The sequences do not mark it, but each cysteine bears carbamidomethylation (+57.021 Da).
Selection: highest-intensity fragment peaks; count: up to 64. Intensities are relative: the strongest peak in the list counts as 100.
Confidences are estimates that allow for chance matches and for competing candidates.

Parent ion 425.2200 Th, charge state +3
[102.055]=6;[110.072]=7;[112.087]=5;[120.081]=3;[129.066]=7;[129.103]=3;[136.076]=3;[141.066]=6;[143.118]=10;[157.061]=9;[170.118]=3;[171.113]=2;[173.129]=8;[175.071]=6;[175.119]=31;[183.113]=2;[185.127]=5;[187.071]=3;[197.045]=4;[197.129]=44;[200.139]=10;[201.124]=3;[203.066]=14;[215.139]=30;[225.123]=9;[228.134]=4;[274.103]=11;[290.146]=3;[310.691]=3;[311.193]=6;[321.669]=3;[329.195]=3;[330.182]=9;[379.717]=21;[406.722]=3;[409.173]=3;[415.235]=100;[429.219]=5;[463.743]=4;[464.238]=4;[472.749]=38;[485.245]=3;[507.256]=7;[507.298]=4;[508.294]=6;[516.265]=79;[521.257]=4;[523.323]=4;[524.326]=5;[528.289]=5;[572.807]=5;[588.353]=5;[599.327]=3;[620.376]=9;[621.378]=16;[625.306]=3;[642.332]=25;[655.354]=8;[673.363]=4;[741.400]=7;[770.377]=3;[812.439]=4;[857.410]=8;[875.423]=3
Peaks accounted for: y1 +R = 175.119, y2 +D = 290.146, y5++ +NVR = 330.182, y6++ +V = 379.717, y7++ +A = 415.235, y8++ +D = 472.749, y9++ +S = 516.265, y10++ +L = 572.807, y3-NH3 = 429.219, y4-NH3 = 528.289, y5-NH3 = 642.332, y5-NH3++ = 321.669, y6-NH3 = 741.400, y7-NH3 = 812.439, y7-NH3++ = 406.722, y8-H2O++ = 463.743, y8-NH3++ = 464.238, y9-H2O++ = 507.256, b2-H2O = 225.123, a1 = 102.055, a2 = 215.139, internal AV-CO = 143.118, internal AV = 171.113, internal LS-CO = 173.129, internal SD-CO = 175.071, internal LS-H2O = 183.113, internal DA = 187.071, internal LS = 201.124, internal SD = 203.066, internal SDA = 274.103, internal NVRD = 485.245, imm(R-NH3) = 112.087
Potential peptides:
* ELSDAVNVRDR - 99%
Modifications: none
Intensity explained: 69%
Bonds covered: 8 of 10
Source protein: Tax1-binding protein 1 (TAX1BP1, Q86VP1)
Position in protein: 376-386
Order not fixed by the main ion series: N7-R9

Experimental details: Biological source: Homo sapiens. Conditions of this sample: strain: HEK293; material: cells; extract: total proteome; method: SILAC labelling; fraction: 10. Proteolysis: trypsin. Fragmentation method: HCD.